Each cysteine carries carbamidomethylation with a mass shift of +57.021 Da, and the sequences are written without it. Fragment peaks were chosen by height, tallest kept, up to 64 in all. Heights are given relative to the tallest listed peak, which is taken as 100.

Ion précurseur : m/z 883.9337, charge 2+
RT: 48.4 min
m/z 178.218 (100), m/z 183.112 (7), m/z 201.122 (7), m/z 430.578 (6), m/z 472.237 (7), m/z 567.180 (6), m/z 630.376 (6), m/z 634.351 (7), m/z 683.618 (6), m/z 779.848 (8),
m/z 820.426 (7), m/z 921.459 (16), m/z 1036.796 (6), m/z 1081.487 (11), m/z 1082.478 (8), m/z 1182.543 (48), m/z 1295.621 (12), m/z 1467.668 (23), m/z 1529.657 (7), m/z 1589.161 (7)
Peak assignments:
* 1182.543 = y10
* 1467.668 = y13
* 921.459 = y8
* 1295.621 = y11
* 1081.487 = y9
* 183.112 = b2-H2O
* 472.237 = b5
* 201.122 = b2
* 634.351 = y5
Putative peptide: VTVGDITCTGEGTSK[GG]K, 98%
Mods: a diglycine remnant of ubiquitin on K15
Mass error: +0.7 ppm
Share of listed intensity explained: 45%
Cleavages seen: 7 of 15
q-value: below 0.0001
Species: Homo sapiens
Neutral mass: 1765.853 Da
Residues whose order the peaks leave open: V1-T2, G4-D5, T9-E11, G12-K16

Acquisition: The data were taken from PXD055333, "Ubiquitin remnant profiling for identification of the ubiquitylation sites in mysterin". Sample: Homo sapiens. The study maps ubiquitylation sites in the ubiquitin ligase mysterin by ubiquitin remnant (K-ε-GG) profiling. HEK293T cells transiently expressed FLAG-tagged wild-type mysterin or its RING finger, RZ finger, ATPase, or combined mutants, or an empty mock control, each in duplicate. Recorded for this sample: strain: HEK293T; material: cells; genotype: mysterin RING finger mutant (H4014N) overexpression; extract: K-ε-GG ubiquitin remnant peptide enrichment. The enzyme used for digestion was trypsin. MS/MS on Orbitrap Fusion Lumos, fragmentation by HCD.